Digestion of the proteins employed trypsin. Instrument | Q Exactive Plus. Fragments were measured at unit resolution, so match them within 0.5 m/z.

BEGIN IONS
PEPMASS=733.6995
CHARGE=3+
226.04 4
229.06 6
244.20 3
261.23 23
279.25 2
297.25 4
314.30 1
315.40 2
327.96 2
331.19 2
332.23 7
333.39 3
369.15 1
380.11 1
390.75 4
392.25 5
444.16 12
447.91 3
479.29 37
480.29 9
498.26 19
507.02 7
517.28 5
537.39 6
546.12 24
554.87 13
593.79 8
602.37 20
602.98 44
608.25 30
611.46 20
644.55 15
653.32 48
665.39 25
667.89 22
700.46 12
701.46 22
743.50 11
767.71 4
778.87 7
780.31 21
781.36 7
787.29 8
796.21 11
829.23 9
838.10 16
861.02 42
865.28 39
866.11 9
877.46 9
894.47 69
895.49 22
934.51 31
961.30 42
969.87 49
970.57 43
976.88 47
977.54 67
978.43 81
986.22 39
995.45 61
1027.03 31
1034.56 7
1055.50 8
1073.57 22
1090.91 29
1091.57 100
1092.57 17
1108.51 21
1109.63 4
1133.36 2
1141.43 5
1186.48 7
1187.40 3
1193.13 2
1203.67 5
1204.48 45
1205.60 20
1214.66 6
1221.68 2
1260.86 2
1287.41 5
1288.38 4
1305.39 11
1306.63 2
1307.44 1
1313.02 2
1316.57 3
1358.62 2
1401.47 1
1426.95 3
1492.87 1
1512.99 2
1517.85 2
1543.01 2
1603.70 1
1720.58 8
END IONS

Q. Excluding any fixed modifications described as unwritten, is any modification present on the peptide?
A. Negative.

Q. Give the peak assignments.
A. b10 = 1091.57, b9 = 978.43, y8 = 894.47, y9 = 995.45, b18^2 = 969.87, b12^2 = 653.32, b11 = 1204.48, b11^2 = 602.98, b16^2 = 861.02, b18-H2O^2 = 961.30, b8 = 865.28, y18^2 = 986.22, y4 = 479.29, b19^2 = 1027.03, b17^2 = 934.51, y5 or b5 = 608.25, y6 = 665.39, y2 = 261.23, b13-H2O^2 = 701.46, y8 isotope = 895.49, y12^2 = 667.89, b10-H2O = 1073.57, y10 = 1108.51, y7 = 780.31, b11 isotope = 1205.60, y11^2 = 611.46, y9^2 = 498.26, b10 isotope = 1092.57, y16-H2O^2 = 838.10, b12-H2O^2 = 644.55, y10^2 = 554.87, b15^2 or y15^2 = 796.21, y8-NH3 = 877.46, b8 isotope = 866.11, y4 isotope = 480.29, b11-H2O^2 = 593.79, b4 = 507.02, y7 isotope = 781.36, y19-H2O^2 = 1034.56, y3 = 332.23, b2 = 229.06, b10-H2O^2 = 537.39, y11-H2O = 1203.67, b3 = 392.25, y10 isotope = 1109.63, y7^2 = 390.75, y8^2 = 447.91, y2-NH3 = 244.20, y11 = 1221.68

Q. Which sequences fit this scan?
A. LDYDTSGLLLLTNDGEFANK - almost certain, 99%